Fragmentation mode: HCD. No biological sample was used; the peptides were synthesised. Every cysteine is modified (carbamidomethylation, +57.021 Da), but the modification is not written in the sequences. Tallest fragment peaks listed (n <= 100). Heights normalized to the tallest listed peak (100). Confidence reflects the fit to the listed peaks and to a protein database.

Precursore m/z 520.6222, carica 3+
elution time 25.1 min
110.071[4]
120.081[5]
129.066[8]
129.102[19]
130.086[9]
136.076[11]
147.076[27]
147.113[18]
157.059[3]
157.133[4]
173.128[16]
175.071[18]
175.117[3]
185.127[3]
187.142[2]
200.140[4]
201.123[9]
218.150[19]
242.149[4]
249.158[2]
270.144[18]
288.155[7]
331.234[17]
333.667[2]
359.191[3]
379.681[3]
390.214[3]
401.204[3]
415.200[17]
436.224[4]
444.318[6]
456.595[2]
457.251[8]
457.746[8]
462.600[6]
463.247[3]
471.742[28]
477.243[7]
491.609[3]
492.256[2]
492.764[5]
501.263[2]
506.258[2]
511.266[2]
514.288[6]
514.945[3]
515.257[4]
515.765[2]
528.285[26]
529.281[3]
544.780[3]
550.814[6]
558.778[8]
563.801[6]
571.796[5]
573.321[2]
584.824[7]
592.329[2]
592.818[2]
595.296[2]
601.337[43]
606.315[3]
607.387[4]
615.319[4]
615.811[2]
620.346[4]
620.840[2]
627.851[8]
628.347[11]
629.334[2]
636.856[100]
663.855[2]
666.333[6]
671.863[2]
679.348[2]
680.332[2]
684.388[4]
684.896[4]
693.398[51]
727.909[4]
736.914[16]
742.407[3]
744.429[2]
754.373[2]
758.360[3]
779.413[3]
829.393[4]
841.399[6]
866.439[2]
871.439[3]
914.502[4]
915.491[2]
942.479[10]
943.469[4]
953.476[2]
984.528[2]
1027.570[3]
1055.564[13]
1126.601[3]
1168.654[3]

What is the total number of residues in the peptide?
It has 14 residues.

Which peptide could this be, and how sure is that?
SSLATAREHYILAK (almost certain, 99%)

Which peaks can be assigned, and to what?
636.856 -> y11²⁺, 693.398 -> y12²⁺, 601.337 -> y10²⁺, 147.076 -> a2, 218.150 -> y2, 129.102 -> y1-H2O, 270.144 -> b3-H2O, 147.113 -> y1, 175.071 -> b2, 331.234 -> y3, 736.914 -> y13²⁺, 136.076 -> immonium Y, 628.347 -> y11-NH3²⁺, 130.086 -> y1-NH3, 201.123 -> y2-NH3, 627.851 -> y11-H2O²⁺, 558.778 -> b10²⁺, 477.243 -> b9²⁺, 288.155 -> b3, 462.600 -> y12³⁺, 550.814 -> y9²⁺, 444.318 -> y4, 615.319 -> b11²⁺, 684.896 -> y12-H2O²⁺ 13C, 200.140 -> y2-H2O, 157.133 -> internal LA-CO, 110.071 -> immonium H, 727.909 -> y13-H2O²⁺, 684.388 -> y12-H2O²⁺, 607.387 -> y5, 185.127 -> internal LA, 514.945 -> p-NH3³⁺, 157.059 -> b2-H2O, 491.609 -> y13³⁺, 606.315 -> b11-H2O²⁺, 359.191 -> b4, 953.476 -> b9, 592.329 -> y10-H2O²⁺, 671.863 -> b12²⁺